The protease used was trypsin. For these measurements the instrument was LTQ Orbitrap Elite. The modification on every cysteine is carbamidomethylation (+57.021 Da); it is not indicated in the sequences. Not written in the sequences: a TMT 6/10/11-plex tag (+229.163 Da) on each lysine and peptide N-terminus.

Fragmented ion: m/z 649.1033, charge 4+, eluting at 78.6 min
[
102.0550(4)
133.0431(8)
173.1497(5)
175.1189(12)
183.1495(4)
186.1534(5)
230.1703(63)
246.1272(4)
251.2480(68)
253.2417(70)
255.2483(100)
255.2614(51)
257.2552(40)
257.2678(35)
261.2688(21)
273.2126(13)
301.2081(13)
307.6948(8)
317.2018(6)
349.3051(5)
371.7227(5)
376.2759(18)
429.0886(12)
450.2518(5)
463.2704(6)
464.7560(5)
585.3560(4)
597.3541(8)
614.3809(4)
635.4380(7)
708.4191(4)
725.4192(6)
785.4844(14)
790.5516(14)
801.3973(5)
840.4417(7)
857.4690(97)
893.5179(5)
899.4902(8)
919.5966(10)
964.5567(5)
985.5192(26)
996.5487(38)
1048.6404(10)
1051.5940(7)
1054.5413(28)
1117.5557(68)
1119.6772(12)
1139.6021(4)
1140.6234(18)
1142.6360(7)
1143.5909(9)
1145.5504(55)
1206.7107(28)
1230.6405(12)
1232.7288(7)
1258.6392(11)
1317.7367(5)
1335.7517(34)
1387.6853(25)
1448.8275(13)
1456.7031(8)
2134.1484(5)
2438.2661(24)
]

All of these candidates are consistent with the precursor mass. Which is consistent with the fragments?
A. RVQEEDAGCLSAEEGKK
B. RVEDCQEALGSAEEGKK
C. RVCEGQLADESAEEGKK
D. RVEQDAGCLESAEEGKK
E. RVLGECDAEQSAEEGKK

Final answer: D, RVEQDAGCLESAEEGKK.

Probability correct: 0.99
Fragment ions: 376.2759 is y1, 790.5516 is y3, 919.5966 is y4, 1048.6404 is y5, 1119.6772 is y6, 1206.7107 is y7, 1335.7517 is y8, 1448.8275 is y9, 614.3809 is b3, 307.6948 is b3^2, 371.7227 is b4^2, 857.4690 is b5, 464.7560 is b6^2, 985.5192 is b7, 1145.5504 is b8, 1258.6392 is b9, 1387.6853 is b10, 1317.7367 is y8-18, 597.3541 is b3-17, 725.4192 is b4-17, 840.4417 is b5-17, 1456.7031 is b11-18, 1117.5557 is a8, 1230.6405 is a9, 102.0550 is immonium E, 133.0431 is immonium C(cam), 230.1703 is whole tag